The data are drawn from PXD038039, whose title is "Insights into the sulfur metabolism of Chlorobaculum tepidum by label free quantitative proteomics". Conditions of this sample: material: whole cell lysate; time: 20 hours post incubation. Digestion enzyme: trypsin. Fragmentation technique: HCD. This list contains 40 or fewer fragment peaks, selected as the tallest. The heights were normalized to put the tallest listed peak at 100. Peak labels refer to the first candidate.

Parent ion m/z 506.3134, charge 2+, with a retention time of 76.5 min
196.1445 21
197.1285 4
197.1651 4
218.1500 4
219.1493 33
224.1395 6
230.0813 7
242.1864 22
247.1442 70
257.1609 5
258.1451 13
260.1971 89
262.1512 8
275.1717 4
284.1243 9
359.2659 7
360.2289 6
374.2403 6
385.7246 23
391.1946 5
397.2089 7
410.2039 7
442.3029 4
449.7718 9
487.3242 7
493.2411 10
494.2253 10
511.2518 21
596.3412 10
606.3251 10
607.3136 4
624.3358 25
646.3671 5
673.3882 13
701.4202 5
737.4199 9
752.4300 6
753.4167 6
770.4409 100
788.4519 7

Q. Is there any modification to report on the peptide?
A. None to report.

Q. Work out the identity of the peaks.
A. b2 242.1864, y2 260.1971, internal PGE 284.1243, y3 374.2403, y7++ 385.7246, internal PGEL 397.2089, y8++ 449.7718, y4 487.3242, internal PGELN 511.2518, internal PGELNL 624.3358, y6 673.3882, b7 752.4300, y7-NH3 753.4167, y7 770.4409

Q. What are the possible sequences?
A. IKPGELNLK [0.99]

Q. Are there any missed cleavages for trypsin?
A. There are none.

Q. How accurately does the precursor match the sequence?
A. Referenced to the computed m/z of 506.3135, the error is -0.2 ppm.

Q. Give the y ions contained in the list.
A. y2, y3, y4, y6, y7 and y8.

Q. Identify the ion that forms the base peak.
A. That's y7 at m/z 770.4409, in other words the last 7 residues (PGELNLK), charge 1+.